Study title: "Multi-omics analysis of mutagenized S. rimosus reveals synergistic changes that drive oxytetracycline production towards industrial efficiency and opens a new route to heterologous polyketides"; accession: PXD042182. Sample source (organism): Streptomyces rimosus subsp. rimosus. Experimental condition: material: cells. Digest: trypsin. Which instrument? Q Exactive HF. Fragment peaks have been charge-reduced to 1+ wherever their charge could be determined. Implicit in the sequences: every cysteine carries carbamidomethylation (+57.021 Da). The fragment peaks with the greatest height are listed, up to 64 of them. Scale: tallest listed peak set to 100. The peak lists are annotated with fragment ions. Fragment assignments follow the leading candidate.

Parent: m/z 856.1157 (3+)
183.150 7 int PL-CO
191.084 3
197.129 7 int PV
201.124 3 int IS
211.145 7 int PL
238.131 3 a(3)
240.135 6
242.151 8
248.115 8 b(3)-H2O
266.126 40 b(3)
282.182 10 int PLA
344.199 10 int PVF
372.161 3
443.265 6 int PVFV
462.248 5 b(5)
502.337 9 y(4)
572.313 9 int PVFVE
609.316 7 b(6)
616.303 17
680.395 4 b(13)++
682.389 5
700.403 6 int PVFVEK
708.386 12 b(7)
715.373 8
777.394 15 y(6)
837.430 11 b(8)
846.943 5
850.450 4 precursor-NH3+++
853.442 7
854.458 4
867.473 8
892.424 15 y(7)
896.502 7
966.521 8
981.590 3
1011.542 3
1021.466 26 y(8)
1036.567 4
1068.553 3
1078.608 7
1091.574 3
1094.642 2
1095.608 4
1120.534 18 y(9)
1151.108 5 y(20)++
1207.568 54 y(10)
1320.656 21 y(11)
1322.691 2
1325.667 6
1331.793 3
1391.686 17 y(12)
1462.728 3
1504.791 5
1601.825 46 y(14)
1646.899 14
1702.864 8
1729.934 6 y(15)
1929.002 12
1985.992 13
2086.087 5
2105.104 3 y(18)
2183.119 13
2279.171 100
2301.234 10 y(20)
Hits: {"AGHPVFVEKPLAISVEDCDTILR": "99%"}
PTMs: only the fixed ones | Calculated mass: 2565.3261 Da | Mass error: -0.3 ppm | Explained intensity: 57% | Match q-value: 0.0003 | Protein: Oxidoreductase YteT (yteT, A0ABY3YW95) | Location: 89-111